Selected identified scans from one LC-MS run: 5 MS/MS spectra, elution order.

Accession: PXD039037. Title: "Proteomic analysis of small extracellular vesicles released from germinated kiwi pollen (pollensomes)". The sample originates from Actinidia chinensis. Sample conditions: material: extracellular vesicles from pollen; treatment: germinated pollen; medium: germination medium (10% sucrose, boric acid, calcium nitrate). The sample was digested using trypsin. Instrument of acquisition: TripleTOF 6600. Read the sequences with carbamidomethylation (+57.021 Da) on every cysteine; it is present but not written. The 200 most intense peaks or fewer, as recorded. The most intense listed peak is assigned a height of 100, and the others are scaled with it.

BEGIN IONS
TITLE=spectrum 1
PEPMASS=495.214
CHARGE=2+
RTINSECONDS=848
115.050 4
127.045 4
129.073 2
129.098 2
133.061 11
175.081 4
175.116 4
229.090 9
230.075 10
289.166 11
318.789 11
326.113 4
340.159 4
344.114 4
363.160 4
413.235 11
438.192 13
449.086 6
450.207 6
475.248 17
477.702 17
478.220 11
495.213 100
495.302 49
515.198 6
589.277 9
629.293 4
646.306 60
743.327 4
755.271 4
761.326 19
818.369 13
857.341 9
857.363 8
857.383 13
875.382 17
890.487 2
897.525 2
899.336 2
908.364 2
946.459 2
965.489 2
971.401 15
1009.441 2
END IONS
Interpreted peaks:
133.061 → y1
289.166 → y2
475.248 → y3
589.277 → y4
646.306 → y5
761.326 → y6
818.369 → y7
875.382 → y8
438.192 → y8++
115.050 → b2
229.090 → b4
344.114 → b5
857.363 → b9
743.327 → y6-H2O
326.113 → b5-H2O
495.213 → precursor++
230.075 → int GGD
Proposed sequence: GGGGDGNWRN
Reliability: 99%
Other candidates: none
PTMs: none
Calculated mass: 988.4111 Da
Protein match: Glycine-rich RNA-binding protein (CEY00_Acc07327, A0A2R6RBU7)

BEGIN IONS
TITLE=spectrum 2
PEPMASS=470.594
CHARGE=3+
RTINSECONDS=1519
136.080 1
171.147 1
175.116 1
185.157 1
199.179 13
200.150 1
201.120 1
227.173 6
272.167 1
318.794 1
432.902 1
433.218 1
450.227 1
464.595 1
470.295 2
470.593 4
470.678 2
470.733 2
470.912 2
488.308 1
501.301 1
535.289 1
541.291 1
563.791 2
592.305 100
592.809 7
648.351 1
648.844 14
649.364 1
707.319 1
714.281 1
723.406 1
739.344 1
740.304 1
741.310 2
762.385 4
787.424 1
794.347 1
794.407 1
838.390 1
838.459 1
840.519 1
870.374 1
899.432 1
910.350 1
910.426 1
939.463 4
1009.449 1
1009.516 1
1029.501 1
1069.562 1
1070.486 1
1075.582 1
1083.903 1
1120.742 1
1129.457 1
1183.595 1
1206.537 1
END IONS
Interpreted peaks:
175.116 → y1
488.308 → y4
648.351 → y5
762.385 → y6
899.432 → y7
450.227 → y7++
1069.562 → y9
535.289 → y9++
563.791 → y10++
1183.595 → y11
592.305 → y11++
648.844 → y12++
227.173 → b2
199.179 → a2
464.595 → precursor-H2O+++
470.593 → precursor+++
592.809 → y11++ isotope
Proposed sequence: LLGGGLHNCTIVR
Reliability: 99%
Other candidates: none
PTMs: only the fixed ones
Calculated mass: 1408.7609 Da

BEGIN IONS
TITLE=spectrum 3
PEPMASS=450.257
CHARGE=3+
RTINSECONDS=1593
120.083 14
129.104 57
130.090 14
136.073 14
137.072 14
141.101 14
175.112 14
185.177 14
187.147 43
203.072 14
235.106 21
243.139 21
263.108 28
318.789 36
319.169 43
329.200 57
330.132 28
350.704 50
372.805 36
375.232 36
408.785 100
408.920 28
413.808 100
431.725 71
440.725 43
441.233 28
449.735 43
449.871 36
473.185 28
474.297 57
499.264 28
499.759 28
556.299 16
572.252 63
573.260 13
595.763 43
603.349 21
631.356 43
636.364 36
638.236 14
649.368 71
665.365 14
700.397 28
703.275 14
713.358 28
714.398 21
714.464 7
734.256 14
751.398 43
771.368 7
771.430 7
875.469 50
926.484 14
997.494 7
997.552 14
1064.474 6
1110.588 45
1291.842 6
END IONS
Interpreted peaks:
375.232 → y3
474.297 → y4
603.349 → y5
700.397 → y6
350.704 → y6++
997.552 → y9
649.368 → b6
875.469 → b8
631.356 → b6-H2O
187.147 → a2
Proposed sequence: TLHPLSPEVISR
Reliability: 90%
Other candidates: none
PTMs: none
Calculated mass: 1347.7510 Da

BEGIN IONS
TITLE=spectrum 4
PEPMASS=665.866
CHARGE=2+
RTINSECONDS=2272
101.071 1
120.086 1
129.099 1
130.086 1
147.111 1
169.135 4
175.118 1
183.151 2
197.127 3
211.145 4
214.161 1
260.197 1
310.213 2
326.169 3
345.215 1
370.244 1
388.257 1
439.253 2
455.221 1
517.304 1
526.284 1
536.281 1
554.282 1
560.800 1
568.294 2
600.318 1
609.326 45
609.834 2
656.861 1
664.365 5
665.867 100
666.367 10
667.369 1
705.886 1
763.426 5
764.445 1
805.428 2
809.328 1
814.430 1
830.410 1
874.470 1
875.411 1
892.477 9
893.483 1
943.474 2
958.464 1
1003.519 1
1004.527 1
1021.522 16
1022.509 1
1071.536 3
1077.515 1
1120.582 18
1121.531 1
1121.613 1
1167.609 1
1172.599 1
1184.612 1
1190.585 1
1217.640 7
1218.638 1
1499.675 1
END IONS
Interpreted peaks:
147.111 → y1
260.197 → y2
388.257 → y3
517.304 → y4
763.426 → y6
892.477 → y7
1021.522 → y8
1120.582 → y9
560.800 → y9++
1217.640 → y10
609.326 → y10++
211.145 → b2
310.213 → b3
439.253 → b4
568.294 → b5
814.430 → b7
943.474 → b8
1071.536 → b9
1184.612 → b10
130.086 → y1-NH3
370.244 → y3-H2O
874.470 → y7-H2O
1003.519 → y8-H2O
600.318 → y10-H2O++
1167.609 → b10-NH3
183.151 → a2
656.861 → precursor-H2O++
665.867 → precursor++
169.135 → int PV-CO
197.127 → int PV
326.169 → int PVE
554.282 → int PVEEV
101.071 → imm. Q
666.367 → precursor++ isotope
893.483 → y7 isotope
1004.527 → y8-H2O isotope
1218.638 → y10 isotope
Proposed sequence: IPVEEVFEQLK
Reliability: 99%
Other candidates: none
PTMs: none
Calculated mass: 1329.7180 Da
Protein match: Plasma membrane ATPase (CEY00_Acc22147, A0A2R6PSM6)

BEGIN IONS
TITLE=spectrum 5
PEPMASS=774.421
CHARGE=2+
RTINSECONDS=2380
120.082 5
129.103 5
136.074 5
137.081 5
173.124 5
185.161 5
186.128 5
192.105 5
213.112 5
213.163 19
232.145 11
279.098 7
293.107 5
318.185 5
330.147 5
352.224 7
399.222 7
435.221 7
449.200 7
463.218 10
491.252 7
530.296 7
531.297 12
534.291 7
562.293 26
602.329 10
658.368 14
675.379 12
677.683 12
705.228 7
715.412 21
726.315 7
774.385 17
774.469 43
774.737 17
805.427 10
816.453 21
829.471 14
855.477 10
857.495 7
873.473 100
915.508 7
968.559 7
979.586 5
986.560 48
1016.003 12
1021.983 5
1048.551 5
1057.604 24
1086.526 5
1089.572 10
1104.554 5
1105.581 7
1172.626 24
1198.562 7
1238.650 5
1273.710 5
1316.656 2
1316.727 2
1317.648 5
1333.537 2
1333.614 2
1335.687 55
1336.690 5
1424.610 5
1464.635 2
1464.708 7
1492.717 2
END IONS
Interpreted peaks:
232.145 → y2
531.297 → y5
602.329 → y6
715.412 → y7
816.453 → y8
873.473 → y9
986.560 → y10
1057.604 → y11
1172.626 → y12
1335.687 → y13
213.163 → b2
491.252 → b4
562.293 → b5
675.379 → b6
1316.727 → b13
855.477 → y9-H2O
968.559 → y10-H2O
534.291 → a5
279.098 → int YD
463.218 → int YDAI
136.074 → imm. Y
1336.690 → y13 isotope
Proposed sequence: IVYDAIGTLAEAVGR
Reliability: 99%
Other candidates: none
PTMs: none
Calculated mass: 1546.8355 Da
Protein match: Transportin-1 (CEY00_Acc07149, A0A2R6RHP0)